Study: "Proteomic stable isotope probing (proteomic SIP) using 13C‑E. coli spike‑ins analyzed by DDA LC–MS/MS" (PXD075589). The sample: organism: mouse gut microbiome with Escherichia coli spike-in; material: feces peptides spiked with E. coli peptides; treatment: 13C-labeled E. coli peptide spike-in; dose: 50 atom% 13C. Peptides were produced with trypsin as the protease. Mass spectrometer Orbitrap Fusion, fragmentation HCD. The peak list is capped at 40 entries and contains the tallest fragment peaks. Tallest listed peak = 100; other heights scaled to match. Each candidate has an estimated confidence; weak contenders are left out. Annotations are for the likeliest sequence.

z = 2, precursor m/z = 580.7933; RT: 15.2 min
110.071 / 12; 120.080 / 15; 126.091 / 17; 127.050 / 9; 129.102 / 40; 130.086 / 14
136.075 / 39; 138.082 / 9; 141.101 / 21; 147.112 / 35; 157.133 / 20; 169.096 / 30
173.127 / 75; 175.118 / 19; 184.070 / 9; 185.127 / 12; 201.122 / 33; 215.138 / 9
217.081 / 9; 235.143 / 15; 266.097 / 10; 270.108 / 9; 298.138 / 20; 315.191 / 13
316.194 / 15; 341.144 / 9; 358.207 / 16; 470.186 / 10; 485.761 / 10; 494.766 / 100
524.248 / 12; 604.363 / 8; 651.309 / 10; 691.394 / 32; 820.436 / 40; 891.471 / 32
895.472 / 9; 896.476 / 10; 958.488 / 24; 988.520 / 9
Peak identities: y1 147.11; y6 604.36; y7 691.39; y8 820.44; y9 891.47; y10 988.52; y10 2+ 494.77; b3 270.11; b4 341.14; b5 470.19; y1-H2O 129.10; y1-NH3 130.09; y10-H2O 2+ 485.76; internal PAE 298.14
Proposed peptide: GDPAESTTAAIK (99%)
Mods: none | Molecular formula: C48H81N13O20 | Calculated monoisotopic mass: 1159.5721 Da | Mass error: -0.0 ppm | Bonds covered: 6 of 11 | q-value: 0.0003 | Observed mass: 1159.572 Da